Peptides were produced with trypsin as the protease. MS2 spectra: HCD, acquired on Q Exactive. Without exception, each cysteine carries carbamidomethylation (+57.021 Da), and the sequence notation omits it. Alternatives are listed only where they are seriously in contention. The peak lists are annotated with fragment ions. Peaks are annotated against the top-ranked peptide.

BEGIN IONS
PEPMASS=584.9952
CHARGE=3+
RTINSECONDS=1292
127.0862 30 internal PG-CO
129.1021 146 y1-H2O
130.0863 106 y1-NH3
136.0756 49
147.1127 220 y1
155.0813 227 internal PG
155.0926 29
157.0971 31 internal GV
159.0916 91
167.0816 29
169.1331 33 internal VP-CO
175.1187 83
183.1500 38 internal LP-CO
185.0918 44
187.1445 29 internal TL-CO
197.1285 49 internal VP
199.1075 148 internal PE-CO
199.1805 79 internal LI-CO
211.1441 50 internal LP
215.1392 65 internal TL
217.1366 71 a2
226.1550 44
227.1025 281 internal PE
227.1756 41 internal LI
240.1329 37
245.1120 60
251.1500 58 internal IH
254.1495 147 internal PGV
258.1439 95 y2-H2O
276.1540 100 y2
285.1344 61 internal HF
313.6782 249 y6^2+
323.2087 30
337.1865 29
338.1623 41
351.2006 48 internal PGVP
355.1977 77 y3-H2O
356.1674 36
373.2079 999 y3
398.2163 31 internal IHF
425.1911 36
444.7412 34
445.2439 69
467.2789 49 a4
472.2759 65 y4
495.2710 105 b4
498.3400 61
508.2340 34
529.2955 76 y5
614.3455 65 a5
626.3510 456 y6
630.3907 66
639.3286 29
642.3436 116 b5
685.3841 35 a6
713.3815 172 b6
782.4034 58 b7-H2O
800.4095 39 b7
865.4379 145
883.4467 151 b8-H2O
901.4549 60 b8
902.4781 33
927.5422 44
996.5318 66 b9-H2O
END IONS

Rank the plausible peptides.
* MLIHFASTLLPGVPEK - 99%

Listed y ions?
y1, y2, y3, y4, y5 and y6.

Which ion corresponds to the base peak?
m/z 373.2079 corresponds to y3, i.e. the last 3 residues (PEK), charge 1+.

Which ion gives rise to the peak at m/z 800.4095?
That peak, m/z 800.4095, is b7: the first 7 residues (MLIHFAS), charge 1+.

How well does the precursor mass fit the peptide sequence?
Calculated m/z 584.9954 implies an error of -0.4 ppm.